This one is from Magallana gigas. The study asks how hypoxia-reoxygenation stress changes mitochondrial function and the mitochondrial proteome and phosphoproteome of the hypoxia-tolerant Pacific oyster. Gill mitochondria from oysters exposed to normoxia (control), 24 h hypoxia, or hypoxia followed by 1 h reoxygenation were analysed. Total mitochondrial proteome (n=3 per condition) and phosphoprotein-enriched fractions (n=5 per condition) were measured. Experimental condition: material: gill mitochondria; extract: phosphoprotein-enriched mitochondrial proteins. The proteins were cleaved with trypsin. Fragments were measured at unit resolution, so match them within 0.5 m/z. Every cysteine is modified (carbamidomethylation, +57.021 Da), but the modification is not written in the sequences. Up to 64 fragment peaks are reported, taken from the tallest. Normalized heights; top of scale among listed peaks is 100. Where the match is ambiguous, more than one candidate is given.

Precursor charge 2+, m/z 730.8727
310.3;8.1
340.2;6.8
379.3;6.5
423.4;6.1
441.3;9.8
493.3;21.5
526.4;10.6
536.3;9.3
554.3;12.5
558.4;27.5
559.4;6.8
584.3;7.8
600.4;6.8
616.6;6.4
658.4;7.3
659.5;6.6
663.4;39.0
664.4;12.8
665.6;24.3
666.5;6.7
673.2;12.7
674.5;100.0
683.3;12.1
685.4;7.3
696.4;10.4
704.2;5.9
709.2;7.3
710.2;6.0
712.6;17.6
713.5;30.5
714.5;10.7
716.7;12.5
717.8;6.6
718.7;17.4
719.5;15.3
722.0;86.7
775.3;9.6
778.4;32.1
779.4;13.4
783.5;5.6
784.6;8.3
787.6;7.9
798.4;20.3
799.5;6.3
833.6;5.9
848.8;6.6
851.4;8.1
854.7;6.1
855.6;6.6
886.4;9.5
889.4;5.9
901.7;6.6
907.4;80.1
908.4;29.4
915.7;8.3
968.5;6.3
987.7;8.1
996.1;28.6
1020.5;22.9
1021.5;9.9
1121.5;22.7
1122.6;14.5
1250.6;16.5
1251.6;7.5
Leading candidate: LPETIEDGINFGR
Chance of being right: 99%
Mods: none
Elemental formula: C64H101N17O22
Intensity explained: 62%
Backbone bonds with an ion: 10 of 12
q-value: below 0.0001
Residues the ladder does not order: F11-R13
What each peak is: 340.2 -> b3, 379.3 -> y3, 423.4 -> b4-H2O, 441.3 -> b4, 493.3 -> y4, 526.4 -> a5, 536.3 -> b5-H2O, 554.3 -> b5, 663.4 -> y6, 664.4 -> y6 iso1, 674.5 -> y12^2, 683.3 -> b6, 722.0 -> prec-H2O^2, 778.4 -> y7, 779.4 -> y7 iso1, 798.4 -> b7, 799.5 -> b7 iso1, 855.6 -> b8, 889.4 -> y8-H2O, 907.4 -> y8, 908.4 -> y8 iso1, 968.5 -> b9, 1020.5 -> y9, 1021.5 -> y9 iso1, 1121.5 -> y10, 1122.6 -> y10 iso1, 1250.6 -> y11, 1251.6 -> y11 iso1